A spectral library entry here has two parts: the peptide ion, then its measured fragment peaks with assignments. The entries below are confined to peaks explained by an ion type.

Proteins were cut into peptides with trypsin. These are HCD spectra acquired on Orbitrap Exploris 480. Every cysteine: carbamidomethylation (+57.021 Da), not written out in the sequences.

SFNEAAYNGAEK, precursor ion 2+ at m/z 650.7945
1) 102.05, 52 (imm. E)
2) 120.08, 154 (imm. F)
3) 129.10, 240 (y1-H2O)
4) 130.09, 54 (y1-NH3)
5) 147.11, 153 (y1)
6) 207.11, 1000 (a2)
7) 216.10, 105 (NE-CO internal)
8) 226.08, 96 (NE-H2O internal)
9) 235.11, 275 (b2)
10) 244.09, 267 (NE internal)
11) 258.14, 49 (y2-H2O)
12) 262.12, 50 (FN internal)
13) 276.15, 82 (y2)
14) 315.13, 131 (NEA internal)
15) 349.15, 118 (b3)
16) 386.16, 40 (NEAA internal)
17) 404.21, 82 (y4)
18) 461.17, 42 (b4-NH3)
19) 478.19, 97 (b4)
20) 518.26, 191 (y5)
21) 549.23, 46 (b5)
22) 681.32, 444 (y6)
23) 752.36, 693 (y7)
24) 823.39, 702 (y8)
25) 952.43, 286 (y9)
26) 1049.46, 119 (y10-NH3)
27) 1066.48, 470 (y10)
Confidence: 0.99